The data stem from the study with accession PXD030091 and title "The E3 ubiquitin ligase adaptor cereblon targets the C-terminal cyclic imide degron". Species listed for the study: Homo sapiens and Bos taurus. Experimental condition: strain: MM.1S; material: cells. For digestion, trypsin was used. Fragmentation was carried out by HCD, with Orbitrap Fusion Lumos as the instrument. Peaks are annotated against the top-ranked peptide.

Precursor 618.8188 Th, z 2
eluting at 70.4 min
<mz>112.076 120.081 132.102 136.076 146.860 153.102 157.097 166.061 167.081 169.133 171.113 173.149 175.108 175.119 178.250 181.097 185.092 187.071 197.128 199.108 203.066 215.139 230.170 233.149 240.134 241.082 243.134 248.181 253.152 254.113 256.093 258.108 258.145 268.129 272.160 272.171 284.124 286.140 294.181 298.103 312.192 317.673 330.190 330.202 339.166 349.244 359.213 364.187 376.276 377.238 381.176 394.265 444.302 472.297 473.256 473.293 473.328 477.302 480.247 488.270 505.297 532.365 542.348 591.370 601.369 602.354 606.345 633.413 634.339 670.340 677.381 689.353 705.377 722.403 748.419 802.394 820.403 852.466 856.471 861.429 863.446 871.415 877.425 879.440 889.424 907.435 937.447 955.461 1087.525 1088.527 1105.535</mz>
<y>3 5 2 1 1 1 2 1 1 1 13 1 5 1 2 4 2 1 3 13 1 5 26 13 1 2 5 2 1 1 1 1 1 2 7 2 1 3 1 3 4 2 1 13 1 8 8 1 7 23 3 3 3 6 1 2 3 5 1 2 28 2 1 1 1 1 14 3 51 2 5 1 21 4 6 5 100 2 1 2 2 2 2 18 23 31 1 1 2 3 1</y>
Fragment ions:
132.102 y1
233.149 y2
330.202 y3
377.238 b1
505.297 b2
634.339 b3
705.377 b4
820.403 b5
907.435 b6
1105.535 b8
215.139 y2-H2O
312.192 y3-H2O
488.270 b2-NH3
802.394 b5-H2O
889.424 b6-H2O
1087.525 b8-H2O
349.244 a1
477.302 a2
606.345 a3
677.381 a4
879.440 a6
157.097 int(SP-CO)
167.081 int(SP-H2O)
171.113 int(PT-CO)
181.097 int(PT-H2O)
185.092 int(SP)
187.071 int(AD)
199.108 int(PT)
203.066 int(DS)
258.108 int(QE)
268.129 int(SPT-H2O)
286.140 int(SPT)
120.081 F immonium
230.170 cleaved tag
Putative IDs:
#1 [+229.1629]-FQEADSPTL (firm, 99%)
Theoretical neutral mass: 1235.6237 Da
Error: -0.5 ppm
Matched intensity: 77%
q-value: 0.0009
Protein: Integrin beta-7 (ITGB7, P26010)
Residues: 790-798
Protein's organism: Homo sapiens
Precursor neutral mass: 1235.623 Da
Order not fixed by the main ion series: none